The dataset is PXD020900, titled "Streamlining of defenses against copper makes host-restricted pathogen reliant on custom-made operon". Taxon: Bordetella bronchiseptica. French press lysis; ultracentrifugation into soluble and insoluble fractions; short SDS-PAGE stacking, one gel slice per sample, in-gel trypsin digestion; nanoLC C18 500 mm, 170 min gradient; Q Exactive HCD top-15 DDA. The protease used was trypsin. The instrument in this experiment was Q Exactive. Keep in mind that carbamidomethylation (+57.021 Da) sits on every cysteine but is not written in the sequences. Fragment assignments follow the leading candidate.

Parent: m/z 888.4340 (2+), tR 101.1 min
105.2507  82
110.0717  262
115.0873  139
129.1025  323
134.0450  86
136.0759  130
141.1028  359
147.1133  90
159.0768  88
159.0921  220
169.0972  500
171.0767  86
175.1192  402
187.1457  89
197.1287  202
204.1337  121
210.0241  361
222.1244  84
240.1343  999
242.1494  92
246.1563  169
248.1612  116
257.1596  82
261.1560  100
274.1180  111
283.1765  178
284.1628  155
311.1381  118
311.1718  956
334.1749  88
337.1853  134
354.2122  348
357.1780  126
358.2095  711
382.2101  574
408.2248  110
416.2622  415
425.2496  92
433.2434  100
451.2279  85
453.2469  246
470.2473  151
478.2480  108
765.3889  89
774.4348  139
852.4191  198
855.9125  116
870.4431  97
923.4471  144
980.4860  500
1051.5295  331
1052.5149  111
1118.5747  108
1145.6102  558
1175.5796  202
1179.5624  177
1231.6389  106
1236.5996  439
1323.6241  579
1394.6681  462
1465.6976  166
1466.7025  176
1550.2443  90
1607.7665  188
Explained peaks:
mz,ion
175.1192,y1
246.1563,y2
416.2622,y4
765.3889,y7
852.4191,y8
980.4860,y10
1051.5295,y11
1236.5996,y13
1323.6241,y14
1394.6681,y15
1465.6976,y16
1607.7665,y18
169.0972,b2
240.1343,b3
311.1718,b4
382.2101,b5
453.2469,b6
222.1244,b3-H2O
141.1028,a2
283.1765,a4
354.2122,a5
425.2496,a6
159.0768,int AS
242.1494,int AVA
357.1780,int ADAV
136.0759,imm. Y
1466.7025,y16 M+1
Call: APAAAASGQAGASYADAVAR - near certain
Elemental formula: C74H118N24O27; Theoretical neutral mass: 1774.8598 Da; Intensity explained: 59%; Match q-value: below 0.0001; From protein: Periplasmic serine peptidase DegS (L490_4690, A0ABR4RL38); Protein positions: 41-60; Protein's organism: Bordetella bronchiseptica